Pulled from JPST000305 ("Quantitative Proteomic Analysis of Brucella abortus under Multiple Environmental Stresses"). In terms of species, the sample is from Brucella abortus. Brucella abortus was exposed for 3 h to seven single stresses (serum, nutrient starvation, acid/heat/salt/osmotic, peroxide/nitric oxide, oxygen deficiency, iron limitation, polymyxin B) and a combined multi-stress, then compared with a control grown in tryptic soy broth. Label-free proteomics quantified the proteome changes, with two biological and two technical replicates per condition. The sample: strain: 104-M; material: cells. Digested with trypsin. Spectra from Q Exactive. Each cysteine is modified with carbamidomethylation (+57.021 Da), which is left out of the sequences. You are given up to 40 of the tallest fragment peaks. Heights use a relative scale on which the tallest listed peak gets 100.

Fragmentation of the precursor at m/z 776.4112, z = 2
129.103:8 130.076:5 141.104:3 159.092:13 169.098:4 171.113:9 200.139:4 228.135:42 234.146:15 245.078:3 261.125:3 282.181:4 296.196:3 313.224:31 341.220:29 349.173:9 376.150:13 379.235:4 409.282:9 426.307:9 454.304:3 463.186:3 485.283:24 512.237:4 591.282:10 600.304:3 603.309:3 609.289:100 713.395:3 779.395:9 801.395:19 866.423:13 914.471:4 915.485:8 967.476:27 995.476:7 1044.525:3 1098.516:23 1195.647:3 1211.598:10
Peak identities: 234.146 y2 +SK; 349.173 y3 +D; 512.237 y4 +Y; 609.289 y5 +P; 779.395 y7 +GI; 866.423 y8 +S; 967.476 y9 +T; 1098.516 y10 +M; 1211.598 y11 +L; 171.113 b2 +IG; 228.135 b3 +G; 341.220 b4 +L; 454.304 b5 +L; 129.103 y1-H2O; 591.282 y5-H2O; 200.139 a3; 313.224 a4; 426.307 a5; 261.125 int PY; 376.150 int PYD; 463.186 int PYDS
Best hit: IGGLLMTSGIPYDSK (0.99)
Chemical formula: C69H114N16O22S; Calculated monoisotopic mass: 1550.8014 Da; Precursor error: +4.1 ppm; Intensity explained: 75%; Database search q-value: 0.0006; From protein: Vitamin B12-dependent ribonucleotide reductase (BruAb1_1048, Q57D87); Organism: Brucella abortus; Order taken from the database: I1-G2, G9-I10, S14-K15